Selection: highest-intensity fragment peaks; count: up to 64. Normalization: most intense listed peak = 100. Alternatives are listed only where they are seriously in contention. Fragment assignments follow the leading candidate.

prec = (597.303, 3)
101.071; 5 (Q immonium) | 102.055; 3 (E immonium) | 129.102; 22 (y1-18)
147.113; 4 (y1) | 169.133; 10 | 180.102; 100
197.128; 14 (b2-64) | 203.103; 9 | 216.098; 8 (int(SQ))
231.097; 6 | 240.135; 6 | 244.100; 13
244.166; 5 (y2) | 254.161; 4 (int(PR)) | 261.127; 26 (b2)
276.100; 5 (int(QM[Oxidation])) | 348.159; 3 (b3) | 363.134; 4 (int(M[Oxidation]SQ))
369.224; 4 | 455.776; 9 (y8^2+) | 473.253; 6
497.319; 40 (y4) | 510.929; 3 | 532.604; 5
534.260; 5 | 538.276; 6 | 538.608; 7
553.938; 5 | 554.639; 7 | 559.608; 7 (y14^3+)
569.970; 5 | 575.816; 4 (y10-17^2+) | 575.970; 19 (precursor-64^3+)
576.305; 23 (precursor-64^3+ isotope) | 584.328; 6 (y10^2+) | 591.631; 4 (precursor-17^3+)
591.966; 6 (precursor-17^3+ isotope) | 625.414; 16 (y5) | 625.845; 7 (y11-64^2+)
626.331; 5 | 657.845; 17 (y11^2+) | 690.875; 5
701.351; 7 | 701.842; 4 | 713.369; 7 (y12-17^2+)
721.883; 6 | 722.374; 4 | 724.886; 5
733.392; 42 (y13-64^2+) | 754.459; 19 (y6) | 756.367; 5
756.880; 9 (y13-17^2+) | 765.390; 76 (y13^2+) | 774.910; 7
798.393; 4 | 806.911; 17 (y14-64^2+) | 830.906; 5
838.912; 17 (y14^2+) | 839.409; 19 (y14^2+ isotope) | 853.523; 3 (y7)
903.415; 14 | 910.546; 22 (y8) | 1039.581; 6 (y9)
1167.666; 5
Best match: IM[Oxidation]SQM[Oxidation]QEGVEKPRPK [99%]
Mods: oxidation on M2 and oxidation on M5
Molecular formula: C74H128N22O25S2
Monoisotopic mass: 1788.8862 Da
Backbone bonds with an ion: 13 of 14
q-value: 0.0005
Protein match: Transcription termination/antitermination protein NusG (nusG, A0AAW9CYA9)
Neutral mass: 1788.887 Da
Residues the ladder does not order: P12-R13

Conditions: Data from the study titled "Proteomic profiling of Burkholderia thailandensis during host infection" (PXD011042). The study's record names Homo sapiens and Burkholderia thailandensis. Sample details: extract: total lysate (input); fraction: gel band 9. Protease for the digest: trypsin. Spectrometer: Q Exactive.